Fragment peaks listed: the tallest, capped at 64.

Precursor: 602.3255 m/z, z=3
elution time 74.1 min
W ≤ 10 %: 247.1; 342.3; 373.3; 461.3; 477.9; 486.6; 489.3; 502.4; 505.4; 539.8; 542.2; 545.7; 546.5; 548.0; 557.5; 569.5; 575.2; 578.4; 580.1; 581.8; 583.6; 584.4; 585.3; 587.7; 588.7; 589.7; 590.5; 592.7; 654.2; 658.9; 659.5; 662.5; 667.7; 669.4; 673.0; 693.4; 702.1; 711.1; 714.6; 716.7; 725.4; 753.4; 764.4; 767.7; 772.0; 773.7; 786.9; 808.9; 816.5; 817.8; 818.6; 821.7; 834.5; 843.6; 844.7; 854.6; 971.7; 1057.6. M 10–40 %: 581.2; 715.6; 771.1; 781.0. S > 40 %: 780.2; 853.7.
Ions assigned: 373.3 = y3, 502.4 = y4, 714.6 = y6, 843.6 = y7, 971.7 = y8, 486.6 = y8^2, 658.9 = y11^2, 715.6 = y12^2, 780.2 = y13^2, 853.7 = y14^2, 569.5 = y14^3, 247.1 = b2, 489.3 = b4, 834.5 = b7, 771.1 = y13-18^2
What it could be:
* VM(+15.99)ELDTEKEIVELLK - secure
Theoretical neutral mass: 1803.9540 Da; Error: +0.4 ppm; Intensity explained: 54%; Cleavages seen: 9 of 14; Neutral mass: 1803.955 Da; Order not shown by the fragments: D5-E7, I10-V11, L13-K15

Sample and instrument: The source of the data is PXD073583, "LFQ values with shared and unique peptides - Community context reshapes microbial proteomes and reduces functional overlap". Sample conditions: medium: YCFA medium. enzyme=trypsin. Precursors were fragmented using CID. Fragment tolerance: 0.5 m/z.